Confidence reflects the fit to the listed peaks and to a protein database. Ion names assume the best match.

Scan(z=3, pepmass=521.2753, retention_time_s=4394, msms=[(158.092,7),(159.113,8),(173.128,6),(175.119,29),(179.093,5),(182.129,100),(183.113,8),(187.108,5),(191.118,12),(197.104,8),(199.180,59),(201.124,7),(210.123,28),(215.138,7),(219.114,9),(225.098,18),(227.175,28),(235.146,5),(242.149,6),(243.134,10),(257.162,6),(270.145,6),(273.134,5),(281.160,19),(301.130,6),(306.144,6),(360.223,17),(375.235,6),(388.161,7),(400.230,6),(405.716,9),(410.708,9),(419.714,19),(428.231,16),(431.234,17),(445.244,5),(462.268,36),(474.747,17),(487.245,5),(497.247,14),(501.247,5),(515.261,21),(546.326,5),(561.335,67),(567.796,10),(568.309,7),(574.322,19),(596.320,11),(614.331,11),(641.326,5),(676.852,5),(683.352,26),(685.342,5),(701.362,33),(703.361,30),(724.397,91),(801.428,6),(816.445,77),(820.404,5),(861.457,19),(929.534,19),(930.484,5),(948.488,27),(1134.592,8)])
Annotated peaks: none
Interpretation: no peptide assigned
Measured neutral mass: 1560.804 Da

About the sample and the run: Sample source (organism): Cupriavidus metallidurans CH34. The sample: medium: Tris-buffered mineral salt medium with sodium gluconate. Digest: trypsin. Acquisition: HCD on Orbitrap Exploris 480.